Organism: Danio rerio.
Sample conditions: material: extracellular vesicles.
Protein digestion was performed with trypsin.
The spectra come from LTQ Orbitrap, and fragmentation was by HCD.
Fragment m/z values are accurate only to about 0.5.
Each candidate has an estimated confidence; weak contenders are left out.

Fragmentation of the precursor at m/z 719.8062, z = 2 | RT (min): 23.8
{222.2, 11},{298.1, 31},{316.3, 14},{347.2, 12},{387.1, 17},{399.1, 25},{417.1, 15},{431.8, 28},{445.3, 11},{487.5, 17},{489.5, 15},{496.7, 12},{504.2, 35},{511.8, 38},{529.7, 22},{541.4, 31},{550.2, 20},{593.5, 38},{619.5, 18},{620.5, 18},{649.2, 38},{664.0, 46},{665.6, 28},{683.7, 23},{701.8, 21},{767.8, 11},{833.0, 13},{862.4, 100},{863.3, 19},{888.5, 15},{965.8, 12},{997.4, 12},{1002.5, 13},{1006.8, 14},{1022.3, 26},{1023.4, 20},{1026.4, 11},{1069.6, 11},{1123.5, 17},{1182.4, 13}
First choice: DSITC(cam)PTC(cam)QGSGR
Estimated probability: 90%
Other candidates: none close
Modified residues: carbamidomethylation on C5 and carbamidomethylation on C8; Formula: C54H91N19O23S2; Calculated mass: 1437.5977 Da; Share of listed intensity explained: 46%; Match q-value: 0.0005; Precursor neutral mass: 1437.598 Da; Order taken from the database: D1-I3, P6-T7, Q9-R13
Peak annotations:
{222.2, 11} ?,{298.1, 31} b3-H2O,{316.3, 14} b3,{347.2, 12} ?,{387.1, 17} ?,{399.1, 25} b4-H2O,{417.1, 15} b4,{431.8, 28} y8^2+,{445.3, 11} ?,{487.5, 17} ?,{489.5, 15} ?,{496.7, 12} ?,{504.2, 35} y5,{511.8, 38} y9^2+,{529.7, 22} ?,{541.4, 31} ?,{550.2, 20} ?,{593.5, 38} ?,{619.5, 18} ?,{620.5, 18} ?,{649.2, 38} ?,{664.0, 46} y6,{665.6, 28} ?,{683.7, 23} ?,{701.8, 21} ?,{767.8, 11} ?,{833.0, 13} ?,{862.4, 100} y8,{863.3, 19} y8 M+1,{888.5, 15} ?,{965.8, 12} ?,{997.4, 12} ?,{1002.5, 13} ?,{1006.8, 14} ?,{1022.3, 26} y9,{1023.4, 20} y9 M+1,{1026.4, 11} ?,{1069.6, 11} ?,{1123.5, 17} y10,{1182.4, 13} ?